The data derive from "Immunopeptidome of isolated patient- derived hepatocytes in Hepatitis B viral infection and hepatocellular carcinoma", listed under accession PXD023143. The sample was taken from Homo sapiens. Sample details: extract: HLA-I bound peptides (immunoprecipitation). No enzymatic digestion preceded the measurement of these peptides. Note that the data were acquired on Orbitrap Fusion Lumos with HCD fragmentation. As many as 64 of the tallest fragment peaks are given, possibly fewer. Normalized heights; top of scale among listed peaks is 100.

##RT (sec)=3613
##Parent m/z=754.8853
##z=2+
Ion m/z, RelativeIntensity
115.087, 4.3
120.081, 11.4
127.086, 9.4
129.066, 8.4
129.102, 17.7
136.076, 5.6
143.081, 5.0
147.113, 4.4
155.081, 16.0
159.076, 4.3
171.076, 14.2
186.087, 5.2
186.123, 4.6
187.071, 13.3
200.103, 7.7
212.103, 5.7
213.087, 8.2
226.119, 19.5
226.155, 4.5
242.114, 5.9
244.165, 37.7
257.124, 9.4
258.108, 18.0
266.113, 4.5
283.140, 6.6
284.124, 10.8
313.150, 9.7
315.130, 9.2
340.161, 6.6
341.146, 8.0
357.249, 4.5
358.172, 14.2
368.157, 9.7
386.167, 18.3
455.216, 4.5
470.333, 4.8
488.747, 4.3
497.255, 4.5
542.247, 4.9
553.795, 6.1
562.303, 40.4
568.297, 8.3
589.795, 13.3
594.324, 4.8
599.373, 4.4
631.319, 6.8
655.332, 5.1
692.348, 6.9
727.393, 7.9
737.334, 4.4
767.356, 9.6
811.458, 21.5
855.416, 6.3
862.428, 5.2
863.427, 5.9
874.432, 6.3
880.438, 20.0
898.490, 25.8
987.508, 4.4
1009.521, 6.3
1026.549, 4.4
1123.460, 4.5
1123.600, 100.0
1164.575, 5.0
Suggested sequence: AGAGEPQSPDELLPK 99%
Mods: none
Calculated monoisotopic mass: 1507.7518 Da
Mass error: +2.8 ppm
Intensity explained: 67%
Bond coverage: 12 of 14
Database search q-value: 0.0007
Marked peaks: 147.113: y1, 244.165: y2, 357.249: y3, 470.333: y4, 599.373: y5, 811.458: y7, 898.490: y8, 1026.549: y9, 1123.600: y10, 562.303: y10++, 655.332: y12++, 129.066: b2, 200.103: b3, 257.124: b4, 386.167: b5, 129.102: y1-H2O, 226.155: y2-H2O, 1009.521: y9-NH3, 553.795: y10-NH3++, 368.157: b5-H2O, 358.172: a5, 159.076: internal GE-CO, 186.087: internal GAG, 187.071: internal GE, 213.087: internal PD, 226.119: internal PQ, 258.108: internal AGE, 266.113: internal GEP-H2O, 284.124: internal GEP, 313.150: internal PQS, 315.130: internal GAGE, 455.216: internal PDEL, 568.297: internal PDELL